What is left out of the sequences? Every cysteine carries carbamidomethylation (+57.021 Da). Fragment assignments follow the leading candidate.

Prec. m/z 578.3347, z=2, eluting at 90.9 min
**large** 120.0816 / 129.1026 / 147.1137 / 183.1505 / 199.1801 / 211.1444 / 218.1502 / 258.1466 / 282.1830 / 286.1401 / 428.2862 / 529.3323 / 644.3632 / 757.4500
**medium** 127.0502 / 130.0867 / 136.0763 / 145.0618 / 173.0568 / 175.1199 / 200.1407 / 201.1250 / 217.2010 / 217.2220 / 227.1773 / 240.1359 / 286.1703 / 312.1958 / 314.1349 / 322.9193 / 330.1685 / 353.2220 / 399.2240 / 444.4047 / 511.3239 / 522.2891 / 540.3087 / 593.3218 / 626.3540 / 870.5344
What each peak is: 147.1137 -> y1 | 218.1502 -> y2 | 428.2862 -> y4 | 529.3323 -> y5 | 644.3632 -> y6 | 757.4500 -> y7 | 870.5344 -> y8 | 173.0568 -> b2 | 286.1401 -> b3 | 399.2240 -> b4 | 129.1026 -> y1-H2O | 130.0867 -> y1-NH3 | 200.1407 -> y2-H2O | 201.1250 -> y2-NH3 | 511.3239 -> y5-H2O | 626.3540 -> y6-H2O | 145.0618 -> a2 | 258.1466 -> a3 | 183.1505 -> int. PL-CO | 199.1801 -> int. II-CO | 211.1444 -> int. PL | 227.1773 -> int. II | 282.1830 -> int. PLA | 314.1349 -> int. DTP | 330.1685 -> int. LDT
Peptide matches: {"GDIILDTPLAK": "high, 99%"}
Modified residues: none
Formula: C52H90N12O17
Theoretical neutral mass: 1154.6547 Da
Precursor mass error: +0.1 ppm
Explained intensity: 81%
Cleavages seen: 8 of 10
Observed mass: 1154.655 Da

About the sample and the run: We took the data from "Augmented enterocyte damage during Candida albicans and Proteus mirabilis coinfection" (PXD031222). The study covers Candida albicans and Proteus mirabilis HI4320. Experimental condition: strain: HI4320; medium: KBM cell culture medium; treatment: none (unconditioned medium); time: 5 h. Proteins were proteolysed with trypsin. Mass spectrometer used: Q Exactive HF.